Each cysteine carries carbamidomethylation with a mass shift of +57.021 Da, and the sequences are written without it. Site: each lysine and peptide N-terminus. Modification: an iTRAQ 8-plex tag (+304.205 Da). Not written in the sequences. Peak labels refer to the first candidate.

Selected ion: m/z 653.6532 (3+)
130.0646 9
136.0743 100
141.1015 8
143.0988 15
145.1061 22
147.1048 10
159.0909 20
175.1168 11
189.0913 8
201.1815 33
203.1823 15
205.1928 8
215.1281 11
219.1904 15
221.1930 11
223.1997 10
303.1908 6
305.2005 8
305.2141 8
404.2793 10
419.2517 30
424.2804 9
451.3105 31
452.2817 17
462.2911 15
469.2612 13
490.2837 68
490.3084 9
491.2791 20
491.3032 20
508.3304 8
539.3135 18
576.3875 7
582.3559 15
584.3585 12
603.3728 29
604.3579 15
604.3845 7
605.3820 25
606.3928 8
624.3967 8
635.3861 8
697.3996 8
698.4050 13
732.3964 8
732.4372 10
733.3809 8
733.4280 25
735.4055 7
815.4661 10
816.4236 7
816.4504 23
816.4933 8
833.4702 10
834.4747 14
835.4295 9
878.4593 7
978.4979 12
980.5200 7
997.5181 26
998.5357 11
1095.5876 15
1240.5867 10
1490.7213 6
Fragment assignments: 175.12 = y1 +R, 469.26 = y3 +FF, 1240.59 = y9, 491.28 = b2 +GE, 604.36 = b3 +L, 1490.72 = b10
ID: GELDELEREDFFR
Conf.: 0.90
Theoretical neutral mass: 1957.9688 Da | Backbone bonds with an ion: 5 of 12 | Neutral mass: 1957.938 Da | Order taken from the database: G1-E2, E5-D10

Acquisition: The analysed material came from Arachis hypogaea. Sample details: run type: fraction series; material: shell; extract: high-pH reversed-phase peptide fraction; itraq channels: mixed treatment conditions. Digestion enzyme: trypsin. Instrument: TripleTOF 5600.